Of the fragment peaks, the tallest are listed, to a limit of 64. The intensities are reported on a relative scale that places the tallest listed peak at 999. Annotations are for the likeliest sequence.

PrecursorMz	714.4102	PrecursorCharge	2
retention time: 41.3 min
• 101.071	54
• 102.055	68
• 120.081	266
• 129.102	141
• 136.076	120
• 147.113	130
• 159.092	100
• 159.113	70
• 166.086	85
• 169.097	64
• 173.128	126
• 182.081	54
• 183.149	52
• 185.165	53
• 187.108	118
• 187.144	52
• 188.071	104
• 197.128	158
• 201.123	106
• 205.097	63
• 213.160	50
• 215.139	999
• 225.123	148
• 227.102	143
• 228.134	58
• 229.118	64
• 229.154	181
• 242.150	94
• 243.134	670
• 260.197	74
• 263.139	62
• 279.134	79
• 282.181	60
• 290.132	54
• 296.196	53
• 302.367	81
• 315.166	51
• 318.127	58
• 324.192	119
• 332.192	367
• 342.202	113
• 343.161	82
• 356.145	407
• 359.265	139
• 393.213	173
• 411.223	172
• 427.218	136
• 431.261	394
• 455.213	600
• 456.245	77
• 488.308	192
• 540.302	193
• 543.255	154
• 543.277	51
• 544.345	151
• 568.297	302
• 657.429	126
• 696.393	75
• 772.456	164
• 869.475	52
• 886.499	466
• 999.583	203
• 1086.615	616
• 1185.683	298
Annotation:
101.071 → immonium Q
102.055 → a1+
129.102 → y1-H2O+
147.113 → y1+
159.113 → int. VS-CO
169.097 → int. VS-H2O
173.128 → int. SL-CO
185.165 → int. IV-CO
187.108 → int. VS
201.123 → int. SL
213.160 → int. IV
215.139 → a2+
225.123 → b2-H2O+
228.134 → int. LN
229.118 → int. DL
243.134 → b2+
315.166 → y3-NH3+
324.192 → b3-H2O+
332.192 → y3+
342.202 → b3+
343.161 → int. LND
411.223 → b4-H2O+
431.261 → y4+
456.245 → int. LNDL
544.345 → y5+
657.429 → y6+
772.456 → y7+
869.475 → y8-NH3+
886.499 → y8+
999.583 → y9+
1086.615 → y10+
1185.683 → y11+
Leading candidate: EIVSLNDLIVGQK
Confidence: secure, 99%
Formula: C63H110N16O21 | Calculated monoisotopic mass: 1426.8031 Da | Matched intensity: 59% | Backbone bonds with an ion: 10 of 12 | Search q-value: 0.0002 | Termini: one end was not made by the enzyme

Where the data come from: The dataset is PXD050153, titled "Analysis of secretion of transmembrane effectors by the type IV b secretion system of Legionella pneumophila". The sample was prepared from Legionella pneumophila. Proteins were subjected to digestion with trypsin. Instrument: Q Exactive, HCD.